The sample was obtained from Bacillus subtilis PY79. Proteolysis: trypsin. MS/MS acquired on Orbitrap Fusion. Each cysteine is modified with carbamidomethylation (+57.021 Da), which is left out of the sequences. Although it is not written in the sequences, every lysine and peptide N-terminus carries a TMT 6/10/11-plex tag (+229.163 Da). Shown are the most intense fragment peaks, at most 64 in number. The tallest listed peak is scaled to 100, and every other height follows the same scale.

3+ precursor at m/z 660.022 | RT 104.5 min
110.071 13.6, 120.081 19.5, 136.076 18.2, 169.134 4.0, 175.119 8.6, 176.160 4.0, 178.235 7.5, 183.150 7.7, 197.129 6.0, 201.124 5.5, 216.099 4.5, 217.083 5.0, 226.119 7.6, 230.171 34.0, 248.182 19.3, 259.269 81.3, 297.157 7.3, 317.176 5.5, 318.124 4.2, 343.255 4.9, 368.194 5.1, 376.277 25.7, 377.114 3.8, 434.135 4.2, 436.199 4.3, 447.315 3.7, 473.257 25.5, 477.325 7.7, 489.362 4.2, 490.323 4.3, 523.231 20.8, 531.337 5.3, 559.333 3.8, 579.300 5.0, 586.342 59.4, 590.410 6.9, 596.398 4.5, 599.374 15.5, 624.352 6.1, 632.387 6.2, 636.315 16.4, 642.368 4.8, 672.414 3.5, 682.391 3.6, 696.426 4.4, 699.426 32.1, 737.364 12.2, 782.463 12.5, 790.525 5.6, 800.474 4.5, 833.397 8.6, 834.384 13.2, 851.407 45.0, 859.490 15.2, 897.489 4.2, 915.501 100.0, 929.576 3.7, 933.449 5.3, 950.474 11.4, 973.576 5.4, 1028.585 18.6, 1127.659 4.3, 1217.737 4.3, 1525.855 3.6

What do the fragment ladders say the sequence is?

For the precursor at m/z 660.022 in charge state 3+, the neutral mass is 1977.044 Da.

y series, C-terminal residue first, counted from water plus a proton (19.018):
y1 175.119: +156.101 = R
y3 436.199: +261.080 = a gap consistent with C(+57.02) + T, or M(+15.99) + N
y4 523.231: +87.032 = S
y5 636.315: +113.084 = L/I
y6 737.364: +101.049 = T
y7 851.407: +114.043 = N
y8 950.474: +99.067 = V
From the final y ion to the full peptide (MH+): 1027.58 = a gap, not read here

b ions in order from the N-terminus, measured from a proton (1.007):
b2 473.257: +472.250 = a gap consistent with D + Q, or E + N, or G + W, after taking off the terminal +229.16
b3 586.342: +113.085 = L/I
b4 699.426: +113.084 = L/I
b5 800.474: +101.048 = T
b6 915.501: +115.027 = maybe D
b7 1028.585: +113.084 = L/I
b8 1127.659: +99.074 = V

That gives {472.250}LLT{115.027}LVNTLS{261.080}R; these steps do not settle the rest. Each L may be isoleucine.

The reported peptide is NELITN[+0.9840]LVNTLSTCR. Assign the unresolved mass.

[+229.1629]-NE accounts for the 472.250 gap (calc. 472.248).
N[+0.9840] accounts for the 115.027 gap (calc. 115.027).
TC[+57.0215] accounts for the 261.080 gap (calc. 261.078).
Calculated mass 1977.040 Da; observed 1977.044 Da.

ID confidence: 0.99
Peaks accounted for: 175.12 (y1) | 201.12 (internal-LS) | 216.10 (internal-NT) | 217.08 (internal-TN[+0.9840]) | 230.17 (cleaved tag) | 318.12 (y2-NH3) | 436.20 (y3) | 473.26 (b2) | 523.23 (y4) | 586.34 (b3) | 636.32 (y5) | 699.43 (b4) | 737.36 (y6) | 782.46 (b5-H2O) | 800.47 (b5) | 833.40 (y7-H2O) | 834.38 (y7-NH3) | 851.41 (y7) | 897.49 (b6-H2O) | 915.50 (b6) | 933.45 (y8-NH3) | 950.47 (y8) | 1028.59 (b7) | 1127.66 (b8)